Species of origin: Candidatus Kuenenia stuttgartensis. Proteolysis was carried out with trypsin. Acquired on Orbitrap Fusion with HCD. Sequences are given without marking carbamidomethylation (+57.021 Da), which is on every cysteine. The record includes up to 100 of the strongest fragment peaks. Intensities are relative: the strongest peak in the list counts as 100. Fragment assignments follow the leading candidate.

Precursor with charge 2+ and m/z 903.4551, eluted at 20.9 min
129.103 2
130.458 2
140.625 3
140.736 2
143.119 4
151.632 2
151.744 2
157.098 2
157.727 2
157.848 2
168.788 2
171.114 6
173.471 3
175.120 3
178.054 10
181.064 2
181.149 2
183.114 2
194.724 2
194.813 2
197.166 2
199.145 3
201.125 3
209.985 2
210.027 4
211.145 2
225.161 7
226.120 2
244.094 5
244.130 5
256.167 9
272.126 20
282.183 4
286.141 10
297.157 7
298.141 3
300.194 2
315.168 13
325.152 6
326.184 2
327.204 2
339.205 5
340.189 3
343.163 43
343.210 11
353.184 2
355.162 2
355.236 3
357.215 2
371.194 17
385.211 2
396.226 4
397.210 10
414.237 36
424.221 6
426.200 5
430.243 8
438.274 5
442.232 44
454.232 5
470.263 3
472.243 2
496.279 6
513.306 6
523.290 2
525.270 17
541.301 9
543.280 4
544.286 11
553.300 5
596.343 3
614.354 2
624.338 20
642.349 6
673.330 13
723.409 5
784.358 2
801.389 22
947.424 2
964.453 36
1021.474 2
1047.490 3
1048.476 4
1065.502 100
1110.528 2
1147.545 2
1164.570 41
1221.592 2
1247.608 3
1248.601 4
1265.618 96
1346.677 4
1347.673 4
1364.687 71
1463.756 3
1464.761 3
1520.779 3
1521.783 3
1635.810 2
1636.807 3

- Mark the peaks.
  129.10 [int. GV-CO], 143.12 [a2], 157.10 [int. GV], 171.11 [b2], 175.12 [y1], 183.11 [int. VT-H2O], 199.15 [int. VV], 201.13 [int. VT], 244.09 [int. EN], 256.17 [int. GVV], 272.13 [int. DGV], 282.18 [int. VVT-H2O], 286.14 [b3], 300.19 [int. VVT], 315.17 [a4], 325.15 [b4-H2O], 326.18 [y3-NH3], 343.16 [b4], 343.21 [y3], 357.22 [int. GVVT], 371.19 [int. DGVV], 414.24 [a5], 424.22 [b5-H2O], 430.24 [y4], 442.23 [b5], 513.31 [a6], 523.29 [b6-H2O], 541.30 [b6], 544.29 [y5], 614.35 [a7], 624.34 [b7-H2O], 642.35 [b7], 673.33 [y6], 723.41 [b8-H2O], 784.36 [y7-NH3], 801.39 [y7], 947.42 [y8-NH3], 964.45 [y8], 1047.49 [y9-H2O], 1048.48 [y9-NH3], 1065.50 [y9], 1147.55 [y10-NH3], 1164.57 [y10], 1247.61 [y11-H2O], 1248.60 [y11-NH3], 1265.62 [y11], 1346.68 [y12-H2O], 1347.67 [y12-H2O iso1], 1364.69 [y12], 1463.76 [y13], 1464.76 [y13 iso1], 1520.78 [y14], 1521.78 [y14 iso1], 1635.81 [y15], 1636.81 [y15 iso1]

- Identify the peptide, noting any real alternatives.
  1. VADGVVTVTYQENSPAR, probability 99%